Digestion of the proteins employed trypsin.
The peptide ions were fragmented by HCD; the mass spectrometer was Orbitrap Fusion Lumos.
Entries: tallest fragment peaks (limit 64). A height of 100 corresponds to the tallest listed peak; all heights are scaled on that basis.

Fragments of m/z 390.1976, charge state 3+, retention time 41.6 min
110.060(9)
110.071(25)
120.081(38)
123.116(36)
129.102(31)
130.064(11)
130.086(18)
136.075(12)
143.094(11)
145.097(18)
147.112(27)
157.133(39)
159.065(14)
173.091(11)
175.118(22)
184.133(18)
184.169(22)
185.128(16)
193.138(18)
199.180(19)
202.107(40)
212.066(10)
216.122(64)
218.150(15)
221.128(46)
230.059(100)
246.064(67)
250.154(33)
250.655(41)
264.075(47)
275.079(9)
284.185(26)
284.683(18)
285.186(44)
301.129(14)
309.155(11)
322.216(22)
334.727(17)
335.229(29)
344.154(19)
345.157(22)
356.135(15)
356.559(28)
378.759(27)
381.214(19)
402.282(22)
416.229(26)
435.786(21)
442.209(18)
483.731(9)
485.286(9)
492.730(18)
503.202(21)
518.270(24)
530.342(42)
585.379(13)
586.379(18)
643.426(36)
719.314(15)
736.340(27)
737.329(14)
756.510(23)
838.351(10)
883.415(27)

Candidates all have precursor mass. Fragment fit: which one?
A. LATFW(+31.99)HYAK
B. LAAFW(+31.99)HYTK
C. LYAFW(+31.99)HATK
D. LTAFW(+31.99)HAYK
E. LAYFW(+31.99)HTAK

Candidate A.

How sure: very likely
Peaks accounted for:
ion	m/z
y1 +K	147.112
y2 +A	218.150
y3 +Y	381.214
y4 +H	518.270
y5 +W(+31.99)	736.340
y6 +F	883.415
y6^2	442.209
y7^2 +T	492.730
b2 +LA	185.128
y1-H2O	129.102
y1-NH3	130.086
y5-NH3	719.314
y7-H2O^2	483.731
a2	157.133
internal FW(+31.99)H	503.202
immonium H	110.071
immonium F	120.081
immonium Y	136.075